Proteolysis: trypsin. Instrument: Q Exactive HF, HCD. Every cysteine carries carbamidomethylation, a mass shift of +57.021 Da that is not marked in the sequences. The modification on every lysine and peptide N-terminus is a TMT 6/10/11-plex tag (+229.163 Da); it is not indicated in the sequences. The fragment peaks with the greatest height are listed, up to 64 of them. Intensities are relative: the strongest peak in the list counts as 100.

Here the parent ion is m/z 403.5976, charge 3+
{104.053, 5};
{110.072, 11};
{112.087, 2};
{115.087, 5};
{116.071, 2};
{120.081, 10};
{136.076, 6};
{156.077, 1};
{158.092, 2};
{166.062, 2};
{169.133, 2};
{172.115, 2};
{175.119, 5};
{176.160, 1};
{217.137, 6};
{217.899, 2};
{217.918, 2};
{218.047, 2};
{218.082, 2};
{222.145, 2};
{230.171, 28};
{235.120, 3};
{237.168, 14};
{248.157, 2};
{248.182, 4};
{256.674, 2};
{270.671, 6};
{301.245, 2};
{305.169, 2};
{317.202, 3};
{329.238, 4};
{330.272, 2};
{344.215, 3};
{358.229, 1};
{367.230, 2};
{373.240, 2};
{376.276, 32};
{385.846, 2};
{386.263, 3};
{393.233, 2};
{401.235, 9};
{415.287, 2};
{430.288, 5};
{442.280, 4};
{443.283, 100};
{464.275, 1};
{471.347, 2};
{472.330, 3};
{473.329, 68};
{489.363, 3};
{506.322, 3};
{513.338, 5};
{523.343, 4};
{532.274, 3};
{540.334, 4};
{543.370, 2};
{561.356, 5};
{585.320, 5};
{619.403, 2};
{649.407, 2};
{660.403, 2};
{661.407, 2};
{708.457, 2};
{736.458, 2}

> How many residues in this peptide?
7 amino acid residues.

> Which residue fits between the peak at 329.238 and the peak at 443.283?
With a residue mass of 114.043, asparagine (N) matches the gap of 114.045.

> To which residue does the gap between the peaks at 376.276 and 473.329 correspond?
The separation is 97.053, consistent with proline (P) at residue mass 97.053.

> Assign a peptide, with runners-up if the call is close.
  VNPPVPK (98%)

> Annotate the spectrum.
mz,ion
230.171,tag ion
237.168,y2^2
301.245,a1
329.238,b1
376.276,y1
415.287,a2
443.283,b2
473.329,y2
540.334,b3
708.457,a5
736.458,b5